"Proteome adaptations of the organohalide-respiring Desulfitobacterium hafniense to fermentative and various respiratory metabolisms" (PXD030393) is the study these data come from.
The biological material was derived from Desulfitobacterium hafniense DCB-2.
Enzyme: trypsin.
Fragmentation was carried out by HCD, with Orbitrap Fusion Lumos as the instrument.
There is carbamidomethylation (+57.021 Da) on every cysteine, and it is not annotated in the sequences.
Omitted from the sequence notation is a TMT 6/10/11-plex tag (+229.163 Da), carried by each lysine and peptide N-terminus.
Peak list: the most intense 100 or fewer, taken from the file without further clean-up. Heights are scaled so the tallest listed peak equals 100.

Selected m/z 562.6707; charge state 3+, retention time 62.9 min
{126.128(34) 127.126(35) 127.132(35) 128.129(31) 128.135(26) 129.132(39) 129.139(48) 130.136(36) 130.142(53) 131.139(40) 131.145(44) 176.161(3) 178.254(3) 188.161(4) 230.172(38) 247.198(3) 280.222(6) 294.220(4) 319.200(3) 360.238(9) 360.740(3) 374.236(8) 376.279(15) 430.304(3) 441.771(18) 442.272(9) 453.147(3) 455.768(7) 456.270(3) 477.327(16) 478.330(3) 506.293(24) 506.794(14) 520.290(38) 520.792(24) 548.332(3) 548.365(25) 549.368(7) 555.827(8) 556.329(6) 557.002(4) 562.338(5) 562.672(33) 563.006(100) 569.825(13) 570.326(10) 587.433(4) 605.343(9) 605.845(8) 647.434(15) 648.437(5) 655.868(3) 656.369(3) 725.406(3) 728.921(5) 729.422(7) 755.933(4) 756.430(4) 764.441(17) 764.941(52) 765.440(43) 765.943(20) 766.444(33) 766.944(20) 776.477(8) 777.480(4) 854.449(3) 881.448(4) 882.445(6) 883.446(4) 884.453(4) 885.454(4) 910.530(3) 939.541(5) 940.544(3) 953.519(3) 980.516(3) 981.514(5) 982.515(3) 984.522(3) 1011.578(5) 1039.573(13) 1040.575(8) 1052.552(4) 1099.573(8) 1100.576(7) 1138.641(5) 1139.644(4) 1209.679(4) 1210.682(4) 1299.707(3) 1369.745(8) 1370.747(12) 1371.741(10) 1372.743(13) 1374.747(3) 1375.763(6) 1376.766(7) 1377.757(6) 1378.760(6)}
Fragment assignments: 376.279 y1+ +K | 477.327 y2+ +T | 548.365 y3+ +A | 647.434 y4+ +V | 776.477 y5+ +E | 939.541 y6+ +Y | 1099.573 y7+ +C | 587.433 b1+ +K | 294.220 b1++ | 374.236 b2++ +C | 910.530 b3+ +Y | 455.768 b3++ | 1039.573 b4+ +E | 520.290 b4++ | 1138.641 b5+ +V | 569.825 b5++ | 1209.679 b6+ +A | 605.343 b6++ | 655.868 b7++ +T | 1011.578 a4+ | 562.672 p+++ | 453.147 internal CYE | 230.172 intact tag | 126.128 reporter | 127.126 reporter | 127.132 reporter | 128.129 reporter | 128.135 reporter | 129.132 reporter | 129.139 reporter | 130.136 reporter | 130.142 reporter | 131.139 reporter | 131.145 reporter | 456.270 b3++ isotope | 478.330 y2+ isotope | 520.792 b4++ isotope | 549.368 y3+ isotope | 570.326 b5++ isotope | 605.845 b6++ isotope | 648.437 y4+ isotope | 656.369 b7++ isotope | 777.480 y5+ isotope | 940.544 y6+ isotope | 1040.575 b4+ isotope | 1100.576 y7+ isotope | 1139.644 b5+ isotope | 1210.682 b6+ isotope
Interpretation: KCYEVATK
Assignment confidence: almost certain
Modified residues: only the fixed ones
Chemical formula: C67[13C]12H131N14[15N]3O20S
Calculated mass: 1684.9791 Da
Backbone bonds with an ion: 7 of 7
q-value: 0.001
From protein: Aldo/keto reductase (Dhaf_2587, B8FVA5)
Taxon: Desulfitobacterium hafniense
Precursor neutral mass: 1684.990 Da